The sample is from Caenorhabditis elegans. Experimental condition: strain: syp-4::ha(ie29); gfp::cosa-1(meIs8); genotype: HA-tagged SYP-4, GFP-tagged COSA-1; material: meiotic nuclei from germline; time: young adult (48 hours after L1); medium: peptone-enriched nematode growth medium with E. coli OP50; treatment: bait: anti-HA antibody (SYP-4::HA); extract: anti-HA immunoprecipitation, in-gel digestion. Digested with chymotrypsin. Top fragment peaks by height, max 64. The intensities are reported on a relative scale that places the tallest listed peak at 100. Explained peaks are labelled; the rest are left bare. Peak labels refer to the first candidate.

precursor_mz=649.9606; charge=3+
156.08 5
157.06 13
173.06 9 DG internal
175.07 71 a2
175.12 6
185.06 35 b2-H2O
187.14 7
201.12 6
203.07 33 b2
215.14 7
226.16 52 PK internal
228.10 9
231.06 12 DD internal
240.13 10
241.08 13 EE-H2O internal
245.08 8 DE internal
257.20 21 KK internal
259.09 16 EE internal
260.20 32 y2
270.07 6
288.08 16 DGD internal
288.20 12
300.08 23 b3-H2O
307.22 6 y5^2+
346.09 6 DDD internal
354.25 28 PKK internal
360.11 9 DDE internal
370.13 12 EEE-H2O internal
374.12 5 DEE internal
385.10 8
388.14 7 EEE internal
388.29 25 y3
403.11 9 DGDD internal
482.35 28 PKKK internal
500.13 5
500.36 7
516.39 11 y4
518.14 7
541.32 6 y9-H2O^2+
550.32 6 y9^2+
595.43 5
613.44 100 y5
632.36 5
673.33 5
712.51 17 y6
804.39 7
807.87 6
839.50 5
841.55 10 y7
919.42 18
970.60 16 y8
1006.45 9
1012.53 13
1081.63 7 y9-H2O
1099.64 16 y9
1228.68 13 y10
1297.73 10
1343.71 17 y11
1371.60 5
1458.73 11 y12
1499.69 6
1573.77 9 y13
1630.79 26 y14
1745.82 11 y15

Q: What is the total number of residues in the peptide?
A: Its length is 17 residues.

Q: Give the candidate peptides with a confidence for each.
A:
* DSDGDDDEEEEVPKKKL 99%

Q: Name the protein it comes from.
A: Nucleolin homolog 1 (nucl-1, O45181), residues 195 to 211.

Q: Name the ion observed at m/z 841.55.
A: m/z 841.55 is due to y7, that is, the last 7 residues (EVPKKKL), charge 1+.